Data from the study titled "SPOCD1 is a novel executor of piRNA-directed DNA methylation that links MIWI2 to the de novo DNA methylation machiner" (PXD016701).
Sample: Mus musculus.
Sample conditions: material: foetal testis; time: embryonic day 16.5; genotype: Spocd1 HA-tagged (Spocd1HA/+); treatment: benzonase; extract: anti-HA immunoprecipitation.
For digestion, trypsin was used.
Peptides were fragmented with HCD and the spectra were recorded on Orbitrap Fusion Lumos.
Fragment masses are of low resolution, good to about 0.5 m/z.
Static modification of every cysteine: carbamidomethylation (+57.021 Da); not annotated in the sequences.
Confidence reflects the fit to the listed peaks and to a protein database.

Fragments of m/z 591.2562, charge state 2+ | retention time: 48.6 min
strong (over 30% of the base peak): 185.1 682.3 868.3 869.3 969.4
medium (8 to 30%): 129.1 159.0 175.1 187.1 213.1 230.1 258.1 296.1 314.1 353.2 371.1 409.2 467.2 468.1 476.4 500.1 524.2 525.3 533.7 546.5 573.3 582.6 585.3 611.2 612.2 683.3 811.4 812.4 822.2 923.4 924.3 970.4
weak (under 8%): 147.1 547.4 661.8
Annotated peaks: y1 175.1 | y3 409.2 | y4 524.2 | y5 611.2 | y6 682.3 | y7 811.4 | y8 868.3 | y9 969.4 | y10^2 533.7 | b2 213.1 | b3 314.1 | b4 371.1 | b5 500.1 | y9-H2O^2 476.4 | b3-H2O 296.1 | b4-H2O 353.2 | a2 185.1 | y5 iso1 612.2 | y6 iso1 683.3 | y7 iso1 812.4 | y8 iso1 869.3 | y9 iso1 970.4
Best match: DPTGEASDAYR (secure)
Mods: none; Elemental formula: C48H72N14O21; Monoisotopic mass: 1180.4996 Da; Backbone bonds with an ion: 9 of 10; Taxon: Mus musculus; Neutral mass: 1180.498 Da